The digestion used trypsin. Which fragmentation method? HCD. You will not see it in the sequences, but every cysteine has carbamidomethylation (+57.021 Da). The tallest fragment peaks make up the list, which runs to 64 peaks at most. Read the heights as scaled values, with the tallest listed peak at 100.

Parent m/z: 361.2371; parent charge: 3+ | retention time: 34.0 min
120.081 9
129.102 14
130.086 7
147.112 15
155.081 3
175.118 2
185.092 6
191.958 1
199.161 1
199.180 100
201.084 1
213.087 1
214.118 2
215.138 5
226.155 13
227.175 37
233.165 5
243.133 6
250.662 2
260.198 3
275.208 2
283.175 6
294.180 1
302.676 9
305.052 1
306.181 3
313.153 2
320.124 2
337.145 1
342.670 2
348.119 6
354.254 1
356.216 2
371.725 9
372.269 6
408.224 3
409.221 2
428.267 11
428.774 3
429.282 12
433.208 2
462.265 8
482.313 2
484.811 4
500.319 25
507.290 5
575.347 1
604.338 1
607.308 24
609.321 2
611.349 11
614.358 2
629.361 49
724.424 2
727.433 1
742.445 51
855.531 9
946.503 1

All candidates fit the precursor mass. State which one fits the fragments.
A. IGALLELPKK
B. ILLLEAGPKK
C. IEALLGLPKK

Option B.

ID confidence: 0.99
Explained peaks:
- 129.10: y1-H2O+
- 130.09: y1-NH3+
- 147.11: y1+
- 155.08: int GP
- 199.18: a2+
- 215.14: int LE-CO
- 226.16: int PK
- 227.18: b2+
- 243.13: int LE
- 250.66: y5++
- 275.21: y2+
- 283.18: int GPK
- 306.18: y6-H2O++
- 356.22: int LLE
- 371.73: y7++
- 428.27: y8++
- 429.28: y4+
- 484.81: y9++
- 500.32: y5+
- 611.35: y6-H2O+
- 629.36: y6+
- 742.45: y7+
- 855.53: y8+